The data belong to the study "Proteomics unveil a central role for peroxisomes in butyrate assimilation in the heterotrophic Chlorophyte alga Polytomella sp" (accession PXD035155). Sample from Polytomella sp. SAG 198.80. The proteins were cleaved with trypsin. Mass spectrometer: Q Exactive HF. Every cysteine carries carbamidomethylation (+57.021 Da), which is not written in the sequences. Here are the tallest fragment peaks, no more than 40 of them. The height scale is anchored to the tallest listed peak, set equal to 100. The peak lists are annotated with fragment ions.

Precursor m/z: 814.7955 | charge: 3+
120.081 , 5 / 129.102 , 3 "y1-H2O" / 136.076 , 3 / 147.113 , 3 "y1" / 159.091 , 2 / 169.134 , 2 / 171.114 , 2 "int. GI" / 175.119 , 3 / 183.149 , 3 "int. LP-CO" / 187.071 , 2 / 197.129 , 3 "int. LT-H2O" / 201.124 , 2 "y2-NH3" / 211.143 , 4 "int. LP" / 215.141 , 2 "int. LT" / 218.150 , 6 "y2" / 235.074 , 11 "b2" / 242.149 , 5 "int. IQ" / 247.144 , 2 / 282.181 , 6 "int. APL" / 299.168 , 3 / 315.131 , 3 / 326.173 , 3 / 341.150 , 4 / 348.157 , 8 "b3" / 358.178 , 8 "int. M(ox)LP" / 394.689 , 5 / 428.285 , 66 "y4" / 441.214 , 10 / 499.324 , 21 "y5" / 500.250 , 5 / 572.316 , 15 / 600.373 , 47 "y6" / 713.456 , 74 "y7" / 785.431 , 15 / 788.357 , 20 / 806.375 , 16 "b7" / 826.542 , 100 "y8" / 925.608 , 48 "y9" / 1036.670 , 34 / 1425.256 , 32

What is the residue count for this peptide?
23 residues in total.

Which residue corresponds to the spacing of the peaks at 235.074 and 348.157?
It works out to 113.083, which fits leucine or isoleucine (L/I) (residue mass 113.084).

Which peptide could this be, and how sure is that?
SM(ox)LPM(ox)LTLVNSGIQVLLTAPLAK, very high, 99%

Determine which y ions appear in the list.
y1, y2, y4, y5, y6, y7, y8 and y9.